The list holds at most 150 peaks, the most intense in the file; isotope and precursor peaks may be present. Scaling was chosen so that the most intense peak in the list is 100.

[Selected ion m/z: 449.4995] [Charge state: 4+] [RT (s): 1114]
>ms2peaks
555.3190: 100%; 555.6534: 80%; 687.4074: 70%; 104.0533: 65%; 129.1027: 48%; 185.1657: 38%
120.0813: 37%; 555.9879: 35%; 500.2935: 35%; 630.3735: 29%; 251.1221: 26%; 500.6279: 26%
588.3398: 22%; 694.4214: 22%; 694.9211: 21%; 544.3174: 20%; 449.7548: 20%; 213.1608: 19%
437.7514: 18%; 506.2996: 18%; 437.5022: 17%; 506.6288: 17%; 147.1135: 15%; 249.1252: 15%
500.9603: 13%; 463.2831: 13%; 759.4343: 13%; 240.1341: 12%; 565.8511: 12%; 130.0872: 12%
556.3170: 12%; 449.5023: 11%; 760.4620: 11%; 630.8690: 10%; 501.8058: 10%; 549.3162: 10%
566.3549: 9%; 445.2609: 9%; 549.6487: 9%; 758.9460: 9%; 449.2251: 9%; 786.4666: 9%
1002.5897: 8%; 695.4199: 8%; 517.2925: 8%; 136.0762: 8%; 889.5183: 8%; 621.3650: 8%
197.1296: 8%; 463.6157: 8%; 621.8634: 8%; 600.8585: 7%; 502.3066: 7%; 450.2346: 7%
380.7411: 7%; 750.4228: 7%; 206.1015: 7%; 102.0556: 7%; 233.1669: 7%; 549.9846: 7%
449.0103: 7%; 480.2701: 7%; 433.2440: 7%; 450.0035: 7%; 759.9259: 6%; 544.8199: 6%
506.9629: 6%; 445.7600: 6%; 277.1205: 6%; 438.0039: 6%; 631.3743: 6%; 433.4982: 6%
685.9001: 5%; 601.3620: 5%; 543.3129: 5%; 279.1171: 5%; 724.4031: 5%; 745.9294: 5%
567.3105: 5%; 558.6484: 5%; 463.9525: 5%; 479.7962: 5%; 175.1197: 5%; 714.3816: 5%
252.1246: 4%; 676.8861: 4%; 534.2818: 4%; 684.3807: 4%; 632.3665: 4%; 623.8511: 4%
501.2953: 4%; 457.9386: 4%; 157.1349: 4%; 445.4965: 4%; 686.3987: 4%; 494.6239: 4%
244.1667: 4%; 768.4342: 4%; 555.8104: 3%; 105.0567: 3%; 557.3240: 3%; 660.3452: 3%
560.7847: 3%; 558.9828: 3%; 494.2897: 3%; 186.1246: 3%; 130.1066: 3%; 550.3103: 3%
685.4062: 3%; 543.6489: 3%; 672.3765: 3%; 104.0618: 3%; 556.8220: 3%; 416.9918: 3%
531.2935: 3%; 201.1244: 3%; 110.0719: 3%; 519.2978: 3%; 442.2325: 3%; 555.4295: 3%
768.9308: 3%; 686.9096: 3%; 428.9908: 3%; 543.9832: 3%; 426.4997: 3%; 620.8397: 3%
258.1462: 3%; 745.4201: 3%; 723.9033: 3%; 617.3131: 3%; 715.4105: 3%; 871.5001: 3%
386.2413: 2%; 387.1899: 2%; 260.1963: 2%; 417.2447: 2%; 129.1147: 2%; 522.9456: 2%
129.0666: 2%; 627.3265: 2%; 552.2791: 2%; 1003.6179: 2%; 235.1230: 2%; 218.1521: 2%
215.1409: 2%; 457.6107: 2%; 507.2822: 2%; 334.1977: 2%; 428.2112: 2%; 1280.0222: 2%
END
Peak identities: {"102.0556": "immonium E", "104.0533": "immonium M", "105.0567": "immonium M 13C", "120.0813": "immonium F", "129.1027": "y_1-H2O", "129.1147": "immonium R", "130.0872": "y_1-NH3", "130.1066": "y_1-H2O 13C", "147.1135": "y_1", "201.1244": "y_2-NH3", "218.1521": "y_2", "240.1341": "int EK-H2O", "249.1252": "int FE-CO", "251.1221": "a_2", "252.1246": "a_2 13C", "258.1462": "int EK", "277.1205": "int FE", "279.1171": "b_2", "380.7411": "y_7^2", "386.2413": "y_4-H2O", "387.1899": "int EKE", "445.2609": "y_8^2", "445.7600": "y_8^2 13C", "449.5023": "parent^4", "449.7548": "parent^4 13C", "450.0035": "parent^4 13C2", "463.2831": "y_12^3", "463.6157": "y_12^3 13C", "463.9525": "y_12^3 13C2", "501.8058": "y_9^2", "502.3066": "y_9^2 13C", "506.2996": "y_13^3", "555.3190": "y_14^3", "555.6534": "y_14^3 13C", "555.9879": "y_14^3 13C2", "556.3170": "y_14^3 13C3", "565.8511": "y_10^2", "566.3549": "y_10^2 13C", "621.3650": "y_11-H2O^2", "621.8634": "y_11-H2O^2 13C", "630.3735": "y_11^2", "685.4062": "y_12-H2O^2", "685.9001": "y_12-NH3^2", "686.3987": "y_12-NH3^2 13C", "694.4214": "y_12^2", "694.9211": "y_12^2 13C", "695.4199": "y_12^2 13C2", "750.4228": "y_13-NH3^2", "758.9460": "y_13^2", "760.4620": "y_7", "871.5001": "y_8-H2O", "889.5183": "y_8", "1002.5897": "y_9"}
First choice: MFEKEKLESIRVSAK (confidence 90%)
Formula: C79H135N21O24S
Precursor mass error: -1.1 ppm
Share of listed intensity explained: 54%
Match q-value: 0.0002

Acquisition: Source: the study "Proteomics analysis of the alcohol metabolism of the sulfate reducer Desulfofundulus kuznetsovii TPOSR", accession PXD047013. The sample was sourced from Desulfofundulus sp. TPOSR. Recorded for this sample: strain: TPOSR (DSM 110707); genome: GCF_011393055.1; material: cells; treatment: lactate (20 mM) as electron donor; time: mid-exponential phase. The digesting enzyme was trypsin. Mass spectrometer: Orbitrap Exploris 480. Fragmentation method: HCD.